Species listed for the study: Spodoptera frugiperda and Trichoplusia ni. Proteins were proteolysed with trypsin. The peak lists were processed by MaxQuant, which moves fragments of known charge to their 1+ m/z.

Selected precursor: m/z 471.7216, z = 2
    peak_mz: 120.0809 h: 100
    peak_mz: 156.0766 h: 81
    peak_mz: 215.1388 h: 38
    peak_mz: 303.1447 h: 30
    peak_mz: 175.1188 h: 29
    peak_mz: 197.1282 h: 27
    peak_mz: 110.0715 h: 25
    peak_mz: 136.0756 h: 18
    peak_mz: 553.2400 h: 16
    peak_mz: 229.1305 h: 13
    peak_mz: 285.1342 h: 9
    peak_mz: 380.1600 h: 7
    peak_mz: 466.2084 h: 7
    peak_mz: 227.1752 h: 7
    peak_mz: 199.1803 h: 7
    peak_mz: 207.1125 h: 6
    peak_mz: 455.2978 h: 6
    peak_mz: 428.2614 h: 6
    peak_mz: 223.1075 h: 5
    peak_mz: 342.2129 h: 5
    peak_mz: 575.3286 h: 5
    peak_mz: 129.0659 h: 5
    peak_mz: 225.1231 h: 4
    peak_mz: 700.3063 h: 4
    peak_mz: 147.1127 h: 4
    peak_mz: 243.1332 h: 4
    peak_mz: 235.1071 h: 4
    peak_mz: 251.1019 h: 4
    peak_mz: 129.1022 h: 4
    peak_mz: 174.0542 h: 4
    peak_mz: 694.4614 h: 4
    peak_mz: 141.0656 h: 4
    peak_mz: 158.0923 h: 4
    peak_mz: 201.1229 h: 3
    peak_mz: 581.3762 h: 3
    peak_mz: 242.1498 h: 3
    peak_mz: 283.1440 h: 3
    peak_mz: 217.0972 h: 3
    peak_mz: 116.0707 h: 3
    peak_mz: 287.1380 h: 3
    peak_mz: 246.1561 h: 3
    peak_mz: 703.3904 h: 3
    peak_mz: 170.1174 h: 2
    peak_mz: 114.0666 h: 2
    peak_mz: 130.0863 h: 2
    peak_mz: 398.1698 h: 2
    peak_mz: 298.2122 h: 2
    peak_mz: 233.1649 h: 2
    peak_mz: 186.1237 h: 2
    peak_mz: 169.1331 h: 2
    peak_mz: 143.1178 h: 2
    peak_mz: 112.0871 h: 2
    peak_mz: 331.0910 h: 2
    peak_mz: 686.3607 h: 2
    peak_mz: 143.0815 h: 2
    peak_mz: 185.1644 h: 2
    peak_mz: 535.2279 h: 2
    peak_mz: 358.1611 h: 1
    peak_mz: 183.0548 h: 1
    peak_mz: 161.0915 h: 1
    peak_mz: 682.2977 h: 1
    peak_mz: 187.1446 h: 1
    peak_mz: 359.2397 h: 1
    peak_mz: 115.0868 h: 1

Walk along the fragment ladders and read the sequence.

Given a precursor m/z of 471.7216 and a charge of 2+, the neutral mass equals 941.429 Da.

y ladder, read from the C-terminal end, beginning with water plus a proton (19.018):
y1 156.0766: +137.0588 = H
y2 303.1447: +147.0681 = F
y3 466.2084: +163.0637 = Y
y4 553.2400: +87.0316 = S
y5 700.3063: +147.0663 = F
From the last y ion to the intact peptide (MH+): 242.13 = perhaps E + L/I, or K + N (order unknown)

Partial sequence: <gap 242.13>FSYFH.

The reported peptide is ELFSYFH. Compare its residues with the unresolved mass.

EL weighs 242.127, for the gap of 242.13.
Calculated mass 941.428 Da; observed 941.429 Da.

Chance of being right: 0.98
Annotation: 120.08 [imm(F)]; 156.08 [y1]; 215.14 [a2]; 303.14 [y2]; 110.07 [imm(H)]; 136.08 [imm(Y)]; 553.24 [y4]; 285.13 [y2-H2O]; 380.16 [int. FSY-H2O]; 466.21 [y3]; 207.11 [int. FS-CO]; 223.11 [int. SY-CO]; 225.12 [b2-H2O]; 700.31 [y5]; 243.13 [b2]; 235.11 [int. FS]; 251.10 [int. SY]; 217.10 [int. FS-H2O]; 398.17 [int. FSY]; 535.23 [y4-H2O]; 682.30 [y5-H2O]